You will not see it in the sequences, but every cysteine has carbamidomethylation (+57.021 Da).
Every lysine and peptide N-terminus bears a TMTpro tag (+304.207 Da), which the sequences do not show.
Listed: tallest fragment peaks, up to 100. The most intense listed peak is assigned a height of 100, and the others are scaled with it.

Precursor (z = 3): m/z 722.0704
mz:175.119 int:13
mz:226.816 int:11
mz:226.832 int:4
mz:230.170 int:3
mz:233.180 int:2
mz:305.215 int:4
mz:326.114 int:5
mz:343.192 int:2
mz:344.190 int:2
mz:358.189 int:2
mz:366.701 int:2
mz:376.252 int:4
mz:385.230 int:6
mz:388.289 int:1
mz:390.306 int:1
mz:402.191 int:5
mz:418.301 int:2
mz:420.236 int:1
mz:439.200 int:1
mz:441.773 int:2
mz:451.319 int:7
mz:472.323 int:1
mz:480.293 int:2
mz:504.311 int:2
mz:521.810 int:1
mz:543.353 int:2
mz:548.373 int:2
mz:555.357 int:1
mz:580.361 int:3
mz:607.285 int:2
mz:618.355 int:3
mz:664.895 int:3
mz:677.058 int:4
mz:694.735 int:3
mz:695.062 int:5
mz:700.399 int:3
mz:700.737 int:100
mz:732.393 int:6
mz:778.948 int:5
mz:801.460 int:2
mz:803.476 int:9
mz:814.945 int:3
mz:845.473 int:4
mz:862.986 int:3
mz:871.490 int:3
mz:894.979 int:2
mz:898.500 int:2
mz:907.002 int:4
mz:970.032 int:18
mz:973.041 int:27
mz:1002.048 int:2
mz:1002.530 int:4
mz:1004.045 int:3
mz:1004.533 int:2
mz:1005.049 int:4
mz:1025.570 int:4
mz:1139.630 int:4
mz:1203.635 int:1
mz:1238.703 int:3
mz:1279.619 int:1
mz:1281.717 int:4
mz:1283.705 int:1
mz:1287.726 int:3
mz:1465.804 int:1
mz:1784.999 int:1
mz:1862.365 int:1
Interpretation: AQNNIVNM[+15.9949]RPYALALR 90%
Chemical formula: C88[13C]7H159N27[15N]2O26S | Error: -0.6 ppm | Explained intensity: 44% | Observed mass: 2163.189 Da | Order not fixed by the main ion series: V6-M8, P10-Y11, L13-L15
Peak identities: 175.119: y1; 305.215: intact tag; 376.252: b1; 472.323: y4; 480.293: y8^2; 504.311: b2; 543.353: y5; 618.355: b3; 700.737: precursor-CH4SO^3; 732.393: b4; 803.476: y7; 845.473: b5; 894.979: y15^2; 1203.635: y10-NH3

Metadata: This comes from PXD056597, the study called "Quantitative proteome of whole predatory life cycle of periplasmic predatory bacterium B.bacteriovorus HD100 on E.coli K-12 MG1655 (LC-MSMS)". Sample from Bdellovibrio bacteriovorus HD100. Experimental condition: strain: HD100 and K-12 MG1655; material: cell pellet; genotype: wild type; medium: Ca/HEPES buffer. The sample was digested using trypsin. MS/MS acquired on Orbitrap Fusion Lumos.